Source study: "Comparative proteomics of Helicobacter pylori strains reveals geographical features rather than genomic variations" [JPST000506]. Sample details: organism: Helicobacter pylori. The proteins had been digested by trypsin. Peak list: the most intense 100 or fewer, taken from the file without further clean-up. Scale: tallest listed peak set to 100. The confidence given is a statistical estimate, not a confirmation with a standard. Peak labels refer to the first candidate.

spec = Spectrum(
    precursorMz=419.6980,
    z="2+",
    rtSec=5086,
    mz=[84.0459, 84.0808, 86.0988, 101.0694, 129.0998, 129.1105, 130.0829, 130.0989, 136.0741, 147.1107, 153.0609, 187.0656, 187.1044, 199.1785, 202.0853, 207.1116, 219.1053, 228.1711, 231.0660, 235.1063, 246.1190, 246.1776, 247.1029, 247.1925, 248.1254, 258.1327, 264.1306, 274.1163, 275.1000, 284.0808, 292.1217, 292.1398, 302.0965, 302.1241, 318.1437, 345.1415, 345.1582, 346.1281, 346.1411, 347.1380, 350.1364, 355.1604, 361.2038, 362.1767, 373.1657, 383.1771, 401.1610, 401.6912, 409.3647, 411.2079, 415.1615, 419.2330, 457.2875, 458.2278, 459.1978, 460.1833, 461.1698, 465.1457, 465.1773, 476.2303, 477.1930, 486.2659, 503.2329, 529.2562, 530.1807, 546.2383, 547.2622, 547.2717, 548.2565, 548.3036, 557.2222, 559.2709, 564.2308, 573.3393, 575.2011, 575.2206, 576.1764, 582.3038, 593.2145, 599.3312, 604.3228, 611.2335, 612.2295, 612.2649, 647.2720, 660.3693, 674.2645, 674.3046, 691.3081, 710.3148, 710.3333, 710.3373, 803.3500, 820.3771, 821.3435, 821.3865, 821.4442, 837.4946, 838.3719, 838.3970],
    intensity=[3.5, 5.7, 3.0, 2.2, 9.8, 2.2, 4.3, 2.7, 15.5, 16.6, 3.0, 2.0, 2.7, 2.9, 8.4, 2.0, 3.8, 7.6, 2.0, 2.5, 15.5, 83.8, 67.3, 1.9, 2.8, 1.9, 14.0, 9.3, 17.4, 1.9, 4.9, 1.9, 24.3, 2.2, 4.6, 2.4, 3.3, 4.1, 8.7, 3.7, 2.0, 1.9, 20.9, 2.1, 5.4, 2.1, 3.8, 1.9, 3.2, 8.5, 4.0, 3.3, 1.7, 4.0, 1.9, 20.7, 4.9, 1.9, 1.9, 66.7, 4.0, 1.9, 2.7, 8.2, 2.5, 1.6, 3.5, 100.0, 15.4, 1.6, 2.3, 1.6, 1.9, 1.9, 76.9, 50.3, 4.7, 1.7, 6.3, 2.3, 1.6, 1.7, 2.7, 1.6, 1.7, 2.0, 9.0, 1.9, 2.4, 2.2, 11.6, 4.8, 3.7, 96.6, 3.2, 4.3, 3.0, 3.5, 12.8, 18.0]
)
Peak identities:
547.2717 y5
246.1776 y2
575.2011 b5-H2O
476.2303 y4
302.0965 int ADD
361.2038 y3
460.1833 b4-H2O
275.1000 b2-NH3
147.1107 y1
136.0741 imm Y
264.1306 a2
129.0998 y1-H2O
274.1163 b2-H2O
674.2645 b6-H2O
346.1411 b3-NH3
529.2562 y5-H2O
593.2145 b5
84.0808 imm K-NH3
461.1698 b4-NH3
292.1217 b2
710.3373 y6
576.1764 b5-NH3
130.0829 y1-NH3
458.2278 y4-H2O
401.1610 int ADDV
345.1582 b3-H2O
235.1063 int YA
101.0694 a1
207.1116 int YA-CO
459.1978 y4-NH3
Proposed sequence: QYADDVK (confidence 0.99)
Mods: none | Theoretical neutral mass: 837.3868 Da | Precursor mass error: -6.4 ppm | Intensity explained: 55% | Backbone bonds with an ion: 6 of 6 | Precursor neutral mass: 837.381 Da